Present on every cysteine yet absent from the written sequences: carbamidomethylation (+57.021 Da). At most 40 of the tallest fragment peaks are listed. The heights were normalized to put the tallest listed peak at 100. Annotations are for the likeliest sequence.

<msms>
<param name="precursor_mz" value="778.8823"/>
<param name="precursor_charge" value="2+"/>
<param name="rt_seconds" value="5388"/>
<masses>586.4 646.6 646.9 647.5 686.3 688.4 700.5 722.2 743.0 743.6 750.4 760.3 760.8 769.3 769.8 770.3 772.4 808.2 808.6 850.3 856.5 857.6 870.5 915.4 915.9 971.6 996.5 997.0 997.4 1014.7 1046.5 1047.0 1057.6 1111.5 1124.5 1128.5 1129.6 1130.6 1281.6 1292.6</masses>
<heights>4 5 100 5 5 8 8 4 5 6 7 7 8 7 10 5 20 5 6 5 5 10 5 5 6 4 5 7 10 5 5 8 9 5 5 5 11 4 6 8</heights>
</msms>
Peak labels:
* 1124.5 = y10
* 1292.6 = y12 +PA
* 646.9 = y12^2
* 1111.5 = b10
* 1281.6 = b12 +GI
* 769.8 = prec-H2O^2
Peptide matches:
1) TYPAGFM[Oxidation]DVIGIEK 90%
Modified residues: oxidation on M7
Calculated mass: 1555.7592 Da
Precursor error: -5.9 ppm
Matched intensity: 38%
Cleavages seen: 4 of 13
Observed mass: 1555.750 Da
Order not shown by the fragments: T1-Y2, P3-A4, G5-I10, G11-I12, E13-K14

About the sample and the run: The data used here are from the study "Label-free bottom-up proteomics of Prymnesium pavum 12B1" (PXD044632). Origin (species): Prymnesium parvum. Bottom-up label-free proteomics of the haptophyte alga Prymnesium parvum strain 12B1, aimed at finding tryptic peptides that confirm expression of the putative giant PKZILLA polyketide synthase proteins. One cell pellet was digested and injected three times as technical replicates. Conditions of this sample: strain: 12B1; material: lyophilized cell pellet; extract: tryptic peptides (urea/SDS lysate). Peptides were generated by digestion with trypsin. Acquisition: CID on Orbitrap Fusion. Low-resolution MS/MS; allow 0.5 m/z on fragment masses.